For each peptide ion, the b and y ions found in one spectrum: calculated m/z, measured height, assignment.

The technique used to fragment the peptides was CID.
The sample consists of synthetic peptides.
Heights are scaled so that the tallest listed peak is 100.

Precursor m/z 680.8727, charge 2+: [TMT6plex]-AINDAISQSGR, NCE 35
301.207	18	b1
319.172	2	y3
414.291	13	b2
447.231	2	y4
528.334	7	b3
534.263	9	y5
643.361	100	b4
647.347	5	y6
714.398	19	b5
718.384	92	y7
827.482	25	b6
833.411	6	y8
914.514	6	b7
947.454	17	y9
1042.573	6	b8
1060.538	16	y10
1129.605	3	b9
1186.627	5	b10

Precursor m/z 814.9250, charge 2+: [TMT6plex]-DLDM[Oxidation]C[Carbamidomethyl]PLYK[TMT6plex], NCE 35
345.197	17	b1
375.242	1	y4(2+)
376.276	21	y1
458.281	11	b2
539.339	15	y2
573.308	100	b3
652.423	2	y3
720.344	7	b4
749.476	41	y4
880.374	13	b5
909.507	15	y5
977.427	1	b6
1056.542	41	y6
1090.511	9	b7
1171.569	7	y7
1253.574	12	b8
1284.653	8	y8

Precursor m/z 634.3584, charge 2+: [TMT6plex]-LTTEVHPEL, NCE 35
261.145	1	y2
343.254	1	b1
358.197	57	y3
455.763	15	b6(2+)
463.235	1	y8(2+)
495.256	5	y4
504.290	6	b7(2+)
545.350	1	b3
568.811	48	b8(2+)
594.325	12	y5
674.392	28	b4
773.461	36	b5
910.520	100	b6
925.463	1	y8